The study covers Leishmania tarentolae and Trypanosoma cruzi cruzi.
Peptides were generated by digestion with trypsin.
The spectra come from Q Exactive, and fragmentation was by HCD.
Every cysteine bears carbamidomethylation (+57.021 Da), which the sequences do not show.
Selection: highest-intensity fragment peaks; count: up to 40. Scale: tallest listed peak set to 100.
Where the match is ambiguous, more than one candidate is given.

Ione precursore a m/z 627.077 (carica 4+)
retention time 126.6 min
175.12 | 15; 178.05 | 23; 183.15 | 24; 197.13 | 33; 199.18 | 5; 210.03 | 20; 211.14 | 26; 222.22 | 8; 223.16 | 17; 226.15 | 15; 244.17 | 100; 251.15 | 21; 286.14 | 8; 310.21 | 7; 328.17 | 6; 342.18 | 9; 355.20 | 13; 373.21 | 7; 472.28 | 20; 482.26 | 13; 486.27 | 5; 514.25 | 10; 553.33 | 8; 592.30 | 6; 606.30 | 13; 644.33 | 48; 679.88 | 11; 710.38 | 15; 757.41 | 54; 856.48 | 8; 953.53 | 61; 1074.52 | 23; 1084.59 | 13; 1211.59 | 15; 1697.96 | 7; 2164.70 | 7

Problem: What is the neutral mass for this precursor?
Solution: Result 2504.279 Da; calc: (m/z − 1.00728) × 4.

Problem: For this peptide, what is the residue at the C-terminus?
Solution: Lysine, K.

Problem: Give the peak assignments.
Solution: 244.17 = y2, 373.21 = y3, 472.28 = y4, 644.33 = y6, 757.41 = y7, 856.48 = y8, 953.53 = y9, 1084.59 = y10, 251.15 = b2, 1074.52 = b8, 1211.59 = b9, 606.30 = b9++, 226.15 = y2-H2O, 355.20 = y3-H2O, 223.16 = a2, 183.15 = internal PL-CO, 197.13 = internal PV, 211.14 = internal PL, 286.14 = internal LGD, 310.21 = internal PVL, 328.17 = internal MPV, 342.18 = internal PLM, 482.26 = internal PVLGD

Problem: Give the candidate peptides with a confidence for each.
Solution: {"HLHREWSQHPLMPVLGDVEPK": "99%"}

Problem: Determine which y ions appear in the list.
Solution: y2, y3, y4, y6, y7, y8, y9 and y10.